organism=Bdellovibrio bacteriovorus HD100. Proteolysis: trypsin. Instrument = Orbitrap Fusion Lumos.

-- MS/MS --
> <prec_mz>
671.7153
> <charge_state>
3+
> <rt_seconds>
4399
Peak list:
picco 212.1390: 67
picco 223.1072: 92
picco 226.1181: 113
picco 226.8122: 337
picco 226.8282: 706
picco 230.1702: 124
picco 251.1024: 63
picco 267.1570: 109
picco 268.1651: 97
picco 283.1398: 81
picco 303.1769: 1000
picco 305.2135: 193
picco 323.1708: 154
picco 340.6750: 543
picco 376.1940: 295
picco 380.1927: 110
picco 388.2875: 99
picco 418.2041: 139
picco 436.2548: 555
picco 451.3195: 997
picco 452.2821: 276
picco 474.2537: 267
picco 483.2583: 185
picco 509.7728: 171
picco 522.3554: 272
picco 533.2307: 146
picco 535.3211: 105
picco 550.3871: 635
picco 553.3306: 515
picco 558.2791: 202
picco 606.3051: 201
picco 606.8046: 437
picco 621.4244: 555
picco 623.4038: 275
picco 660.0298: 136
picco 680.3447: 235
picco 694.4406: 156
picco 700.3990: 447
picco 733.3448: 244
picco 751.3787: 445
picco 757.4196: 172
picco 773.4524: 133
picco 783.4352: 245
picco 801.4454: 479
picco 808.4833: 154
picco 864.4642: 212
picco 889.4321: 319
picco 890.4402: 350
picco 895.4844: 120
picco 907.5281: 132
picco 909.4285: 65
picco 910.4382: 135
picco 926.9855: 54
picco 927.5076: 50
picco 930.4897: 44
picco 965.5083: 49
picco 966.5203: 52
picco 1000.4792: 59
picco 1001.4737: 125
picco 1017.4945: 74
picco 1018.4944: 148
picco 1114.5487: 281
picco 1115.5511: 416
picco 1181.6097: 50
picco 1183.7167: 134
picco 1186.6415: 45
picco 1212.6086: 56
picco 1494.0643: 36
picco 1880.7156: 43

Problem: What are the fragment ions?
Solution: 451.3195 is y1, 550.3871 is y2, 436.2548 is b1, 621.4244 is y3, 751.3787 is b4, 680.3447 is b3, 864.4642 is b5, 305.2135 is whole tag, 966.5203 is b6 M+1, 965.5083 is b6

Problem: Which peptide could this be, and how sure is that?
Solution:
- (tmtpro)-MPM(ox)AITAENLAVK(tmtpro) (98%)
Probably co-isolated: (tmtpro)-FTFTPPQGVTVDDQR, 3+, precursor 671.35. Ions: 303.1769 is y2, 418.2041 is y3, 533.2307 is y4, 553.3306 is b2, 700.3990 is b3, 733.3448 is y6, 801.4454 is b4, 889.4321 is y8, 1017.4945 is y9, 1114.5487 is y10